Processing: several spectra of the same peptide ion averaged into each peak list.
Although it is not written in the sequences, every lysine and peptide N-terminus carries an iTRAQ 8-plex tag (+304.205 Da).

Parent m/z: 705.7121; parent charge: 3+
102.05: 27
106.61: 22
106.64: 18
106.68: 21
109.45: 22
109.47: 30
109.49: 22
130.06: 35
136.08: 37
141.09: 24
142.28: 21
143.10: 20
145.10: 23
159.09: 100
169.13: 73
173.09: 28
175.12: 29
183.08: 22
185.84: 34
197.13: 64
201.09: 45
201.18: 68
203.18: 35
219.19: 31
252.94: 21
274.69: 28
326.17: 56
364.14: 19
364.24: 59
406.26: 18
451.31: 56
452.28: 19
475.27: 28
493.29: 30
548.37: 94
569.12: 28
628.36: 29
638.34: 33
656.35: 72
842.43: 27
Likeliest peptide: TSYWPVEAEAEPK
Match probability: 99%
Alternative assignments: none
Cleavages seen: 6 of 12; Protein's organism: Arabidopsis thaliana; Order taken from the database: P5-E11
Explained peaks:
mz,ion
102.05,immonium E
136.08,immonium Y
159.09,immonium W
274.69,y2++
326.17,internal PVE
406.26,b1
451.31,y1
475.27,b2-H2O
493.29,b2
548.37,y2
628.36,a3
638.34,b3-H2O
656.35,b3
842.43,b4

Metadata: The sample originates from Arabidopsis thaliana. Fragmentation method: HCD.